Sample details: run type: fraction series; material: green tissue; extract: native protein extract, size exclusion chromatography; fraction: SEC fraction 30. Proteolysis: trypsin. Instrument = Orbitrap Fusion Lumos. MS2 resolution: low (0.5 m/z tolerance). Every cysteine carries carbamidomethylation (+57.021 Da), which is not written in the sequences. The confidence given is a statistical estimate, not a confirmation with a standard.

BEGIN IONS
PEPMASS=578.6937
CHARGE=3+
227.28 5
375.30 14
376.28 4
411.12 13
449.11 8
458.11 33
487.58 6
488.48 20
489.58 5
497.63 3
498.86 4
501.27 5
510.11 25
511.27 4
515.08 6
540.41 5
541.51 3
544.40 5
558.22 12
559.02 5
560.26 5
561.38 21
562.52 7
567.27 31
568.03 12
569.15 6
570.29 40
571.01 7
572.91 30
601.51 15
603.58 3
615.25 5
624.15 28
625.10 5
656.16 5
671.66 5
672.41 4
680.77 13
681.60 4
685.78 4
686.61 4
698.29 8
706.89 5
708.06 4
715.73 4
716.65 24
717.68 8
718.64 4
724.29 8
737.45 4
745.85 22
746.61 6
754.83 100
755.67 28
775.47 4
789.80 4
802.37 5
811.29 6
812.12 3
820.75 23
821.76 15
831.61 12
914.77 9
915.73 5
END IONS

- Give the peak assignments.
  {"227.28": "b2", "375.30": "y3", "376.28": "y3 13C", "411.12": "b7^2", "449.11": "y8-H2O^2", "458.11": "y8^2", "488.48": "y4", "489.58": "y4 13C", "510.11": "b9^2", "515.08": "y9^2", "567.27": "b10^2", "572.91": "precursor-H2O^3", "601.51": "y5", "624.15": "b11^2", "680.77": "b12^2", "698.29": "y12^2", "716.65": "y6", "717.68": "y6 13C", "724.29": "b13^2", "745.85": "y13-H2O^2", "754.83": "y13^2", "811.29": "y14^2", "820.75": "b7", "821.76": "b7 13C", "914.77": "y8", "915.73": "y8 13C"}

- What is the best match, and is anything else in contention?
  ILLRPINPTDLISIR (prob. 99%)